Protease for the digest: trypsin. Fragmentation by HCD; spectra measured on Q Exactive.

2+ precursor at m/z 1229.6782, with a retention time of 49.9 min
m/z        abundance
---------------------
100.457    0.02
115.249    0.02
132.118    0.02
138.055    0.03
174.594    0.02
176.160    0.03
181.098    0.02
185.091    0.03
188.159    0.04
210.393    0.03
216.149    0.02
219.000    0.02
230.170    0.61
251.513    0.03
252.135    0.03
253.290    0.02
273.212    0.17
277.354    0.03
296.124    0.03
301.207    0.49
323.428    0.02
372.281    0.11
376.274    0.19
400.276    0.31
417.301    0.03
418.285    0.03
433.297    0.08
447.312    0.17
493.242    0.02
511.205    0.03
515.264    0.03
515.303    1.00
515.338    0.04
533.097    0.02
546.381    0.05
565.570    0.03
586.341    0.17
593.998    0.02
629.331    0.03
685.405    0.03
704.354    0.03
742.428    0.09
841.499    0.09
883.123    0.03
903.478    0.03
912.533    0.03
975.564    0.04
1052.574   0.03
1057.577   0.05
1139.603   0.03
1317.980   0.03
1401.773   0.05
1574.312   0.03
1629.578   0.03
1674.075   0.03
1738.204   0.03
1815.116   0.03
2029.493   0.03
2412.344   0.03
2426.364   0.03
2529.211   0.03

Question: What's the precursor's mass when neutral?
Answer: 2457.342 Da, i.e. (m/z − 1.00728) × 2.

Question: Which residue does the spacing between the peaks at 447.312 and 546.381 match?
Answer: Measured gap 99.069 versus residue mass 99.068: a match to valine (V).

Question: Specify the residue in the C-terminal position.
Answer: That is lysine (K).

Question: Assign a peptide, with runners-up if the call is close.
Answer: [TMT6plex]-AVN[Deamidated]AVGVSEPSEISENVVAK[TMT6plex]
Estimated probability: 0.99

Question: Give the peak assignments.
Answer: 185.091 (internal PS), 230.170 (whole tag), 273.212 (a1), 301.207 (b1), 372.281 (a2), 376.274 (y1), 400.276 (b2), 447.312 (y2), 515.303 (b3), 546.381 (y3), 586.341 (b4), 685.405 (b5), 742.428 (b6), 841.499 (b7), 975.564 (y7), 1057.577 (b9), 1401.773 (y11)

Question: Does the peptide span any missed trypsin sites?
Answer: Missed cleavages: none.

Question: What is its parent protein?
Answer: Titin (Ttn, A2ASS6), residues 16151 to 16170.

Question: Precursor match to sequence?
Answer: Taking 1229.6757 as the calculated m/z, the error equals +2.0 ppm.

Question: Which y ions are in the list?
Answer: y1, y2, y3, y7 and y11.